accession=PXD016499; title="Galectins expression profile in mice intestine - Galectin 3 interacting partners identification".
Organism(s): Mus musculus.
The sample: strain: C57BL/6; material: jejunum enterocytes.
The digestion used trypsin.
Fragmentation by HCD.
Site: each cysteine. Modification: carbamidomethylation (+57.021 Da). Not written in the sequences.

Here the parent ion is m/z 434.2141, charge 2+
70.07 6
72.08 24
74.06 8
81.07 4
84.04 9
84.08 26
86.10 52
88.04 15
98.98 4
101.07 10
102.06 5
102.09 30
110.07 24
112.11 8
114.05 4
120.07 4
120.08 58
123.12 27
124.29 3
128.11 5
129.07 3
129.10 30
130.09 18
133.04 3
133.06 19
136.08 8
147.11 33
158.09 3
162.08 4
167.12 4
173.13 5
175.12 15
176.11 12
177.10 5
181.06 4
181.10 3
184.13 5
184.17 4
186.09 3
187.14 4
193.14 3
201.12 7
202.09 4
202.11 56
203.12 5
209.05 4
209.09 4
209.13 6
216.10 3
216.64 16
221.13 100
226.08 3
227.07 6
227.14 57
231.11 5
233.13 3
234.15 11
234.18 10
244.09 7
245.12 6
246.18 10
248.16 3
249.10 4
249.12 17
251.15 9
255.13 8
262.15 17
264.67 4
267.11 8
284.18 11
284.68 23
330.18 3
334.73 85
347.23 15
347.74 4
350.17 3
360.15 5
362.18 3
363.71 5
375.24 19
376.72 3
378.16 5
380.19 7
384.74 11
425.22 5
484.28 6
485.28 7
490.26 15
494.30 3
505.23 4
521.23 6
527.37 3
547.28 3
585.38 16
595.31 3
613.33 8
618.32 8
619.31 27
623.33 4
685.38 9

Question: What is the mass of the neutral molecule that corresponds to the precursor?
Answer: 866.414 Da. Working: subtract the proton mass 1.00728 from the m/z, then multiply by 2.

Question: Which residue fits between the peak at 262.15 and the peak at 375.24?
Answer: It works out to 113.09, which fits leucine or isoleucine (L/I) (residue mass 113.08).

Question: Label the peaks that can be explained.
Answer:
- y1 +R, 175.12
- y2 +S, 262.15
- y3 +I, 375.24
- y4 +D, 490.26
- y5 +E, 619.31
- b2 +TF, 249.12
- b3 +E, 378.16
- y1-NH3, 158.09
- y2-NH3, 245.12
- b2-H2O, 231.11
- b3-H2O, 360.15
- a1, 74.06
- a2, 221.13
- a3, 350.17
- internal FEDI, 505.23
- Imm-E-H2O, 84.04
- Imm-L/I, 86.10
- Imm-D, 88.04
- Imm-E, 102.06
- Imm-F, 120.08

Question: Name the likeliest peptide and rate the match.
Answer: TFEDISR (prob. 99%)

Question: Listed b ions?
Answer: b2 and b3.

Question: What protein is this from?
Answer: Sucrase-isomaltase, intestinal (Mgam, A0A571BF69), residues 1574 to 1580.

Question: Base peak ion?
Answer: m/z 221.13 is assigned as a2, that is, the first 2 residues (TF), charge 1+, minus CO.

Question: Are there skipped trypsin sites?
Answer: No missed cleavages.